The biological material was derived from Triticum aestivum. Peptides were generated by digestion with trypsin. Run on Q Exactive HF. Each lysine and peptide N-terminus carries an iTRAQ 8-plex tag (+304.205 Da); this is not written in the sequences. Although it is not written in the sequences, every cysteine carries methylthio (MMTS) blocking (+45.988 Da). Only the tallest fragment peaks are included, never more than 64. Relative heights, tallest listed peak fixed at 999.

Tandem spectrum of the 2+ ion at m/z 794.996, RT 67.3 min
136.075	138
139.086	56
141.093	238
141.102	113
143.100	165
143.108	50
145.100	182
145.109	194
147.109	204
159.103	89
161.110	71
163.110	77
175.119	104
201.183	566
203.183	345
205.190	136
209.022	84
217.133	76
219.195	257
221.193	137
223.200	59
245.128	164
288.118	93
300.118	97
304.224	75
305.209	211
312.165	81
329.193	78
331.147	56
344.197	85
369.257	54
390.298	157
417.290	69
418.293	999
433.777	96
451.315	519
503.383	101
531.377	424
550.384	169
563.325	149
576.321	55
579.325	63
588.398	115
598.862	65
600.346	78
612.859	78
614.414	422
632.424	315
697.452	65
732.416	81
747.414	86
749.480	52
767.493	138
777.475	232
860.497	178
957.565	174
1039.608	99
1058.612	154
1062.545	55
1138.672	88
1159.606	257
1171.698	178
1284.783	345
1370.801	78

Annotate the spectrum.
- 136.075: Imm-Y
- 217.133: internal PF-28
- 245.128: internal PF
- 305.209: intact tag
- 344.197: internal PFV
- 390.298: a1
- 418.293: b1
- 451.315: y1
- 503.383: a2
- 531.377: b2
- 550.384: y2
- 614.414: b3-18
- 632.424: b3
- 697.452: y3
- 777.475: b4-18
- 957.565: y5
- 1039.608: b6
- 1058.612: y6
- 1138.672: b7
- 1171.698: y7

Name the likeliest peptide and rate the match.
LLTYPFVK (confidence 99%)

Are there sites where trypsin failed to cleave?
Count: 0.